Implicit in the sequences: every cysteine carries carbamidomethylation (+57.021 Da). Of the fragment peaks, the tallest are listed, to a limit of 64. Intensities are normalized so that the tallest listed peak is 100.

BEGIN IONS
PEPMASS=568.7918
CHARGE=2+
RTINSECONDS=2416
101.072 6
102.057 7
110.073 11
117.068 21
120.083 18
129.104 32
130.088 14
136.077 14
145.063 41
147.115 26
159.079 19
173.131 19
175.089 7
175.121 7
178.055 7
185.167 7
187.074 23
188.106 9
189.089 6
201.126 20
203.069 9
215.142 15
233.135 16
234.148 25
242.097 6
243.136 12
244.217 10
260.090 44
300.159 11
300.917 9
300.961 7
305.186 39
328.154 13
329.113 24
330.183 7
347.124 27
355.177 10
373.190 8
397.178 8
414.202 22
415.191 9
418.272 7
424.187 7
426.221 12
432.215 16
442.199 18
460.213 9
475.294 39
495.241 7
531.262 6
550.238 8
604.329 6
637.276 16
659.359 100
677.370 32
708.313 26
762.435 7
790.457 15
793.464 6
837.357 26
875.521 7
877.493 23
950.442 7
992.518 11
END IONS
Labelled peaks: a2 (117.068), y1-18 (129.104), y1-17 (130.088), b2 (145.063), y1 (147.115), int. AS (159.079), int. SL-28 (173.131), int. SL (201.126), int. DS (203.069), y2 (234.148), b3 (260.090), y3 (305.186), b4-18 (329.113), y6-18(2+) (330.183), b4 (347.124), int. LW[Oxidation]G (373.190), y4 (418.272), a5 (432.215), b5-18 (442.199), b5 (460.213), y5 (475.294), y6-18 (659.359), y6 (677.370), y7 (790.457), y8 (877.493), y9 (992.518)
Best candidate: SGDSLW[Oxidation]GIASK
Reliability: good, 90%
Modified residues: oxidation on W6
Chemical formula: C49H77N13O18
Error: +15.9 ppm
Bonds covered: 9 of 10
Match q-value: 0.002
Source protein: Peptidoglycan hydrolase (RAK27_15350, A0AAW9KA68)
Protein's organism: Carnobacterium maltaromaticum
Precursor neutral mass: 1135.569 Da
Residues the ladder does not order: S1-G2

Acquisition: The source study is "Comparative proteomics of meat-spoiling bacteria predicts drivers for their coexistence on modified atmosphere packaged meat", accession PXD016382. Sample details: material: bacterial cells; medium: meat simulation medium; time: exponential growth phase. Digestion protease: trypsin. The peptide ions were fragmented by HCD; the mass spectrometer was Q Exactive HF-X.